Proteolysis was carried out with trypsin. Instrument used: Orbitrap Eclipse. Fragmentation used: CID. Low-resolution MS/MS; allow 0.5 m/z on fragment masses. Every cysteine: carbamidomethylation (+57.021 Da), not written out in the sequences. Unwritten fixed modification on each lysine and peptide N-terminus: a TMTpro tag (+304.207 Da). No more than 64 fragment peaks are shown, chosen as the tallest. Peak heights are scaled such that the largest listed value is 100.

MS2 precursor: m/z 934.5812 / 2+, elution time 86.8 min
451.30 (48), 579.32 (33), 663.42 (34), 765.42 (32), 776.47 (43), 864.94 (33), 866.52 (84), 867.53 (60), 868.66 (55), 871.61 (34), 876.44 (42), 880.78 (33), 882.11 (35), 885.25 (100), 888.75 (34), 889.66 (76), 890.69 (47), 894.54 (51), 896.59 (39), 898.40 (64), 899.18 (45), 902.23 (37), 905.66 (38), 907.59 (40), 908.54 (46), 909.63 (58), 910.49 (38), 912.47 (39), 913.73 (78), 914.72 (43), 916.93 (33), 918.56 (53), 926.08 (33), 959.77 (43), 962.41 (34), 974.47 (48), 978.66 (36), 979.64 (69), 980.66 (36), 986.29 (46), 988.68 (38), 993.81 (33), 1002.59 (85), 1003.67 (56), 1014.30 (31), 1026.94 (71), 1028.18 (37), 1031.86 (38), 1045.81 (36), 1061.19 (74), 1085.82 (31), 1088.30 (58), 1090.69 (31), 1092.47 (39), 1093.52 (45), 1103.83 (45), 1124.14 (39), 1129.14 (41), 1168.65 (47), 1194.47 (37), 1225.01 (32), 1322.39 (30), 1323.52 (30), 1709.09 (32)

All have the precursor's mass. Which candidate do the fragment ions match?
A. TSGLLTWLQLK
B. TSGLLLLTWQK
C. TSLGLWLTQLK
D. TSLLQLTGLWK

B, namely TSGLLLLTWQK.

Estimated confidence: confident
Explained peaks: y1 (451.30); y2 (579.32); y3 (765.42); y4 (866.52); y5 (979.64); y6 (1092.47); b4 (663.42); b5 (776.47); b6 (889.66); b7 (1002.59); b8 (1103.83); y4+i (867.53); b6+i (890.69); y5+i (980.66); b7+i (1003.67)